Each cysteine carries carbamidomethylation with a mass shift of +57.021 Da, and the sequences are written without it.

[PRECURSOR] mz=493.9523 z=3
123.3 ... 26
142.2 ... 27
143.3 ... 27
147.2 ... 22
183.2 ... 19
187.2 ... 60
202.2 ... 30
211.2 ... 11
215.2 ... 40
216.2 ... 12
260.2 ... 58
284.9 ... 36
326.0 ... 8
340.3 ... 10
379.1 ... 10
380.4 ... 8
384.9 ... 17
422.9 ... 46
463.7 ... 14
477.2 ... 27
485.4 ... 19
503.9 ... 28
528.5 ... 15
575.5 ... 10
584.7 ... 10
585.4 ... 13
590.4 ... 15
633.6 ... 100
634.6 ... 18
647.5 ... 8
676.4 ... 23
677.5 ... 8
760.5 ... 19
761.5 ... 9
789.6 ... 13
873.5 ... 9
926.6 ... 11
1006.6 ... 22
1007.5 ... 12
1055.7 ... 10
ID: LTPLEHITSLDLK - 99%
Mods: none
Formula: C67H114N16O21
Mass error: +0.4 ppm
Matched intensity: 50%
Bond coverage: 9 of 12
Ions assigned: y1 +K at 147.2 | y2 +L at 260.2 | y5 +SLD at 575.5 | y6 +T at 676.4 | y7 +I at 789.6 | y8 +H at 926.6 | y8 2+ at 463.7 | y9 +E at 1055.7 | y9 2+ at 528.5 | y10 2+ +L at 584.7 | y11 2+ +P at 633.6 | y11 3+ at 422.9 | b2 +LT at 215.2 | a2 at 187.2 | y6 13C at 677.5

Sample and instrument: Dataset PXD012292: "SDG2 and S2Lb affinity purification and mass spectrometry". Biological source: Arabidopsis thaliana. Sample details: material: seedlings; time: 10 days old. The protease here was trypsin. The spectra were recorded on Orbitrap Fusion. Fragment m/z values are accurate only to about 0.5.